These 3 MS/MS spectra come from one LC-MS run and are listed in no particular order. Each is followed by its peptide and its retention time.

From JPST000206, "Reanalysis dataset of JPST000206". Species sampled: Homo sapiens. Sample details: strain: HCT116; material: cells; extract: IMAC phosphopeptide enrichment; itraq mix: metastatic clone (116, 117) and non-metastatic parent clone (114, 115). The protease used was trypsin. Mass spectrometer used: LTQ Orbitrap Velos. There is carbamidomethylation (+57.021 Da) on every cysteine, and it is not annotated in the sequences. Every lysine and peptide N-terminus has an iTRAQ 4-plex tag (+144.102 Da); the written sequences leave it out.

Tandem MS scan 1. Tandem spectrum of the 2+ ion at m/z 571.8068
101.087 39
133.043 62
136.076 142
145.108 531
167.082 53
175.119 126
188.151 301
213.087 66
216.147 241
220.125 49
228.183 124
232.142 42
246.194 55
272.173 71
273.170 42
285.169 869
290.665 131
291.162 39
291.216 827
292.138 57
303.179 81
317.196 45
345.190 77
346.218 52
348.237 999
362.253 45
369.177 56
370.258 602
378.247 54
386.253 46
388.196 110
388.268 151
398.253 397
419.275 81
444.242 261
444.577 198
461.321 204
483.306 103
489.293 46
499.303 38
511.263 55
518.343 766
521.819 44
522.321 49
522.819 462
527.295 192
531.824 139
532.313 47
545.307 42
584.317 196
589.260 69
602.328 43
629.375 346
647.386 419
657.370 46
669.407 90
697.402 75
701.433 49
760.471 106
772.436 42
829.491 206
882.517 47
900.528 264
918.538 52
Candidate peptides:
* AS[Phospho]IEGLGK, probability 0.99
Assigned peaks:
101.087 39 unknown
133.043 62 unknown
136.076 142 unknown
145.108 531 whole tag
167.082 53 unknown
175.119 126 unknown
188.151 301 a1
213.087 66 unknown
216.147 241 b1
220.125 49 unknown
228.183 124 unknown
232.142 42 unknown
246.194 55 unknown
272.173 71 unknown
273.170 42 unknown
285.169 869 b2-H3PO4
290.665 131 unknown
291.162 39 unknown
291.216 827 y1
292.138 57 unknown
303.179 81 unknown
317.196 45 unknown
345.190 77 unknown
346.218 52 unknown
348.237 999 y2
362.253 45 unknown
369.177 56 unknown
370.258 602 unknown
378.247 54 unknown
386.253 46 unknown
388.196 110 unknown
388.268 151 unknown
398.253 397 b3-H3PO4
419.275 81 unknown
444.242 261 unknown
444.577 198 unknown
461.321 204 y3
483.306 103 unknown
489.293 46 unknown
499.303 38 unknown
511.263 55 unknown
518.343 766 y4
521.819 44 unknown
522.321 49 unknown
522.819 462 precursor-H3PO4++
527.295 192 b4-H3PO4
531.824 139 unknown
532.313 47 unknown
545.307 42 unknown
584.317 196 b5-H3PO4
589.260 69 unknown
602.328 43 unknown
629.375 346 y5-H2O
647.386 419 y5
657.370 46 unknown
669.407 90 unknown
697.402 75 b6-H3PO4
701.433 49 unknown
760.471 106 y6
772.436 42 unknown
829.491 206 y7-H3PO4
882.517 47 unknown
900.528 264 unknown
918.538 52 unknown
Retention time: 46.7 min

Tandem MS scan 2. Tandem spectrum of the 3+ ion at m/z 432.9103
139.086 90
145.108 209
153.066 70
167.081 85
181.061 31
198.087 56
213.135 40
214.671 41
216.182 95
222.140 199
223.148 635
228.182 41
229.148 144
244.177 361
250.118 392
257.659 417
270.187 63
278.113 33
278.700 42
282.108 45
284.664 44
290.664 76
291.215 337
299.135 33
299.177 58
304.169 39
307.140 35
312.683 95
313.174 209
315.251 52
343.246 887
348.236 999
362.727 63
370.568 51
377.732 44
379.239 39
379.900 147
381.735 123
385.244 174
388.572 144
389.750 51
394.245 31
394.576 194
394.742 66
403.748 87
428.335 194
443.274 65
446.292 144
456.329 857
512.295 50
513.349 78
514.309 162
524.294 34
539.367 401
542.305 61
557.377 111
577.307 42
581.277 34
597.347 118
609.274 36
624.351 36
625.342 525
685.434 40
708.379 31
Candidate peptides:
* VVITQS[Phospho]PGK, probability 0.99
Assigned peaks:
139.086 90 unknown
145.108 209 whole tag
153.066 70 unknown
167.081 85 unknown
181.061 31 unknown
198.087 56 unknown
213.135 40 unknown
214.671 41 unknown
216.182 95 a1
222.140 199 unknown
223.148 635 y3++
228.182 41 unknown
229.148 144 unknown
244.177 361 b1
250.118 392 unknown
257.659 417 y4-H3PO4++
270.187 63 unknown
278.113 33 unknown
278.700 42 unknown
282.108 45 unknown
284.664 44 unknown
290.664 76 unknown
291.215 337 y1
299.135 33 unknown
299.177 58 unknown
304.169 39 unknown
307.140 35 unknown
312.683 95 unknown
313.174 209 unknown
315.251 52 a2
343.246 887 b2
348.236 999 y2
362.727 63 unknown
370.568 51 unknown
377.732 44 unknown
379.239 39 unknown
379.900 147 unknown
381.735 123 unknown
385.244 174 unknown
388.572 144 unknown
389.750 51 unknown
394.245 31 unknown
394.576 194 unknown
394.742 66 unknown
403.748 87 unknown
428.335 194 a3
443.274 65 unknown
446.292 144 unknown
456.329 857 b3
512.295 50 unknown
513.349 78 unknown
514.309 162 y4-H3PO4
524.294 34 unknown
539.367 401 b4-H2O
542.305 61 unknown
557.377 111 b4
577.307 42 unknown
581.277 34 unknown
597.347 118 unknown
609.274 36 unknown
624.351 36 unknown
625.342 525 unknown
685.434 40 b5
708.379 31 unknown
Retention time: 36.1 min

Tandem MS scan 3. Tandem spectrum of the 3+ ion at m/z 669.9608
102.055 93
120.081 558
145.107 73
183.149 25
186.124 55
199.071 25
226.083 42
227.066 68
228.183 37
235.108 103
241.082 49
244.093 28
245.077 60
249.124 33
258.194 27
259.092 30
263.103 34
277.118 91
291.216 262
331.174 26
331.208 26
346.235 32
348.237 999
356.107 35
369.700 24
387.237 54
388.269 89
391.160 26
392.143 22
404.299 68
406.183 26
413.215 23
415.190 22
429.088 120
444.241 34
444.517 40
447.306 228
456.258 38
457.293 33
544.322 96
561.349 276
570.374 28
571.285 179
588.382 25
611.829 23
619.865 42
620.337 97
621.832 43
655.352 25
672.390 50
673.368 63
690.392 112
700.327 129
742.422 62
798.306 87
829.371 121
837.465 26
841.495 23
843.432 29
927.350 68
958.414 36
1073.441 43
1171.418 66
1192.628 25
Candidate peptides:
* IES[Phospho]DEEEDFENVGK, probability 0.99
Assigned peaks:
102.055 93 imm. E
120.081 558 imm. F
145.107 73 unknown
183.149 25 unknown
186.124 55 unknown
199.071 25 unknown
226.083 42 int. EN-H2O
227.066 68 int. DE-H2O
228.183 37 unknown
235.108 103 int. DF-CO
241.082 49 int. EE-H2O
244.093 28 int. EN
245.077 60 int. DE
249.124 33 int. FE-CO
258.194 27 b1
259.092 30 int. EE
263.103 34 int. DF
277.118 91 int. FE
291.216 262 y1
331.174 26 unknown
331.208 26 y2-NH3
346.235 32 unknown
348.237 999 y2
356.107 35 unknown
369.700 24 unknown
387.237 54 b2
388.269 89 unknown
391.160 26 int. FEN
392.143 22 unknown
404.299 68 unknown
406.183 26 unknown
413.215 23 unknown
415.190 22 unknown
429.088 120 unknown
444.241 34 unknown
444.517 40 unknown
447.306 228 y3
456.258 38 b3-H3PO4
457.293 33 unknown
544.322 96 y4-NH3
561.349 276 y4
570.374 28 unknown
571.285 179 b4-H3PO4
588.382 25 unknown
611.829 23 unknown
619.865 42 unknown
620.337 97 unknown
621.832 43 unknown
655.352 25 unknown
672.390 50 unknown
673.368 63 y5-NH3
690.392 112 y5
700.327 129 b5-H3PO4
742.422 62 unknown
798.306 87 b5
829.371 121 b6-H3PO4
837.465 26 y6
841.495 23 unknown
843.432 29 unknown
927.350 68 b6
958.414 36 b7-H3PO4
1073.441 43 b8-H3PO4
1171.418 66 b8
1192.628 25 unknown
Retention time: 77.2 min